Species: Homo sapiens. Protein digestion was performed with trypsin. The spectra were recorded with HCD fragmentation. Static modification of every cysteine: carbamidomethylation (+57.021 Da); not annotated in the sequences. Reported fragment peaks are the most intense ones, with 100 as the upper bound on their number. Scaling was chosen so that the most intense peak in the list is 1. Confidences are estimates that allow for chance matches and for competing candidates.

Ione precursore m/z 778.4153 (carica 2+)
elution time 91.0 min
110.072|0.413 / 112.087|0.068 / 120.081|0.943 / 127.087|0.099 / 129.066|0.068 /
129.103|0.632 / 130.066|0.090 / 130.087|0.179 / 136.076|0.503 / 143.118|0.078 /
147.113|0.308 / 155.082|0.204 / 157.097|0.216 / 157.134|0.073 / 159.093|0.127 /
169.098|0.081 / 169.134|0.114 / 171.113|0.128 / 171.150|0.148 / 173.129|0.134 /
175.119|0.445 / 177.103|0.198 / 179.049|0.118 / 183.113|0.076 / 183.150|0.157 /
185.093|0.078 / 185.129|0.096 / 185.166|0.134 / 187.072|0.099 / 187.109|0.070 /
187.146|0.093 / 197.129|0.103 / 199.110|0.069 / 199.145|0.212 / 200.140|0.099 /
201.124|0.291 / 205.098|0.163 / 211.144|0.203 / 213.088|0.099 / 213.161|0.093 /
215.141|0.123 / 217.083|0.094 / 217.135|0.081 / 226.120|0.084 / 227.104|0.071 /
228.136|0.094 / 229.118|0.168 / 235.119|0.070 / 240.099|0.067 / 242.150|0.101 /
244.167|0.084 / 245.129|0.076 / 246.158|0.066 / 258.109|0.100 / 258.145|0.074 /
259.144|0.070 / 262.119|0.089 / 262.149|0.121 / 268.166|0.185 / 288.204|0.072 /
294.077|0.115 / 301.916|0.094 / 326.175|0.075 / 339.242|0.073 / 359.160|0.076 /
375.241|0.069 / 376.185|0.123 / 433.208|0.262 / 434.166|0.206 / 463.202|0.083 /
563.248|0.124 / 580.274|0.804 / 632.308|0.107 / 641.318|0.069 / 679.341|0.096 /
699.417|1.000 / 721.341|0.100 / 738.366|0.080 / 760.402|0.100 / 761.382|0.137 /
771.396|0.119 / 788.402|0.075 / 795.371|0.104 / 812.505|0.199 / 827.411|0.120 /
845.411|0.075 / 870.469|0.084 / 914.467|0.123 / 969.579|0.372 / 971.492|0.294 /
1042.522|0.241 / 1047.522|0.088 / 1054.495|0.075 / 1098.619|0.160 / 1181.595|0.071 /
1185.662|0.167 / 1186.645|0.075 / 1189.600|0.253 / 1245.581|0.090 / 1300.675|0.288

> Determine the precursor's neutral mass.
Neutral mass: 1554.816 Da; formula: (m/z − 1.00728) × 2.

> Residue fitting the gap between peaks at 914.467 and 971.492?
gap=57.025; residue=glycine (G); residue mass=57.021

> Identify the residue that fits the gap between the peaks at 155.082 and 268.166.
The peaks are 113.084 apart, matching leucine or isoleucine (L/I) with residue mass 113.084.

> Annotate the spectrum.
175.119 y1+
914.467 y7+
971.492 y8+
1042.522 y9+
1189.600 y10+
155.082 b2+
268.166 b3+
127.087 a2+
110.072 Imm-H
112.087 Imm-R-NH3
120.081 Imm-F

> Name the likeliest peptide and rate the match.
GPLVFAGPIFMNHR
Est. probability: 99%

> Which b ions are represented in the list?
b2 and b3.

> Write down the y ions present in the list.
y1, y7, y8, y9 and y10.